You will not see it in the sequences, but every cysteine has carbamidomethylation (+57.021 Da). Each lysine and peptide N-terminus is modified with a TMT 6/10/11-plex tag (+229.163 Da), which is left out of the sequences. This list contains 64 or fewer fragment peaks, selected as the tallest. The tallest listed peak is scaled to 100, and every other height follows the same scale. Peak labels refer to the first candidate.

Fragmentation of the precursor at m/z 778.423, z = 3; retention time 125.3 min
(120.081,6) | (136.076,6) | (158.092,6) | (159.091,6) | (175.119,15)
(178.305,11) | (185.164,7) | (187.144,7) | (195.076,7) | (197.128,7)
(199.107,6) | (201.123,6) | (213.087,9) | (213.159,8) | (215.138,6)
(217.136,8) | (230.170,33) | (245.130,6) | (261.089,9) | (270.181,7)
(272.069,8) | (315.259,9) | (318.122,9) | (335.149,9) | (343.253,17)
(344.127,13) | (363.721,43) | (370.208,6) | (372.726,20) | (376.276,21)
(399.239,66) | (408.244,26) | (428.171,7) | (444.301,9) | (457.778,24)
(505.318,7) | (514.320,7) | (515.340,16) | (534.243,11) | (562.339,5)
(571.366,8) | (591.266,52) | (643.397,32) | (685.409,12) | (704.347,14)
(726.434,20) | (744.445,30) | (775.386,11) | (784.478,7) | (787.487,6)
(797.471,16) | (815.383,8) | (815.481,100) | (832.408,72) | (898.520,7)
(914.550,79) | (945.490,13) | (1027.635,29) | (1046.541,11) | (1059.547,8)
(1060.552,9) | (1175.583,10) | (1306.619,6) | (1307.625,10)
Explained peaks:
* 158.092 = y1-NH3
* 175.119 = y1
* 185.164 = internal-VL-CO
* 187.144 = internal-TL-CO
* 197.128 = internal-TL-H2O
* 213.159 = internal-VL
* 215.138 = internal-TL
* 217.136 = internal-LM-CO
* 230.170 = tag ion
* 245.130 = internal-LM
* 261.089 = internal-ME
* 315.259 = a1
* 318.122 = y2-NH3
* 335.149 = y2
* 343.253 = b1
* 370.208 = internal-LGAQ
* 444.301 = b2
* 515.340 = b3
* 534.243 = y4
* 591.266 = y5
* 643.397 = b4
* 704.347 = y6
* 726.434 = b5-H2O
* 744.445 = b5
* 775.386 = y7
* 787.487 = a6
* 797.471 = b6-H2O
* 815.383 = y8-NH3
* 815.481 = b6
* 832.408 = y8
* 914.550 = b7
* 945.490 = y9
* 1027.635 = b8
* 1046.541 = y10
* 1175.583 = y11
* 1306.619 = y12
ID: ITAQTAVLMETLGALGAQCR
Probability correct: 0.99
Modified residues: only the fixed ones
Elemental formula: C96[13C]4H174N27[15N]O31S2
Cleavages seen: 18 of 19
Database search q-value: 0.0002
Source protein: Putative adenosylhomocysteinase 3 (Ahcyl2, Q68FL4)
Protein's organism: Mus musculus
Termini: one end was not made by the enzyme

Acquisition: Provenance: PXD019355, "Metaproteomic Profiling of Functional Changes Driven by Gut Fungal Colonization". In terms of species, the sample is from Mus musculus. Gnotobiotic mice were colonized with a bacterial consortium, a fungal consortium, both, or kept germ-free to study how gut fungi change the host proteome. Jejunal tissue was analysed with TMT 6-plex labelling, with several samples mixed in each run. Conditions of this sample: material: jejunal tissue. The protein sample was treated with trypsin for digestion. MS/MS on Orbitrap Fusion Lumos, fragmentation by HCD.